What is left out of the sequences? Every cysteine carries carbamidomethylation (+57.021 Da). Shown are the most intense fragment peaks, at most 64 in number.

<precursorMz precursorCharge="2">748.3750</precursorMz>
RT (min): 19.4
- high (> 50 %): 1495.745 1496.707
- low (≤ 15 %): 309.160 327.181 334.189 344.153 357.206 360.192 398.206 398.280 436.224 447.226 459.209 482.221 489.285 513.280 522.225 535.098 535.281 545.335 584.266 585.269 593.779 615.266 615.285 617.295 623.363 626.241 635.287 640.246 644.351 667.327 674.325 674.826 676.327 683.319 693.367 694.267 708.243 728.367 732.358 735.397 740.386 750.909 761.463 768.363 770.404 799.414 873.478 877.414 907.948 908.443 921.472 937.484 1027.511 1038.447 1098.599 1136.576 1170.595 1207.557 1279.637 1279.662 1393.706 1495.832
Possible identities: {"TPQAADIALGYYGR": "75%", "something unlisted": "25%"}
Peak labels: 309.160 [b3-H2O], 398.206 [b4], 584.266 [b6], 615.285 [y5], 728.367 [y6], 799.414 [y7], 921.472 [b10-NH3], 1027.511 [y9], 1279.637 [y12-H2O], 1495.745 [precursor]

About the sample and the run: organism=Akkermansia muciniphila ATCC BAA-835. The sample: strain: ATCC BAA-835; treatment: monoculture; medium: BHI base medium; material: cell pellet; time: 24 h. Digestion of the proteins employed trypsin. Instrument: timsTOF Pro.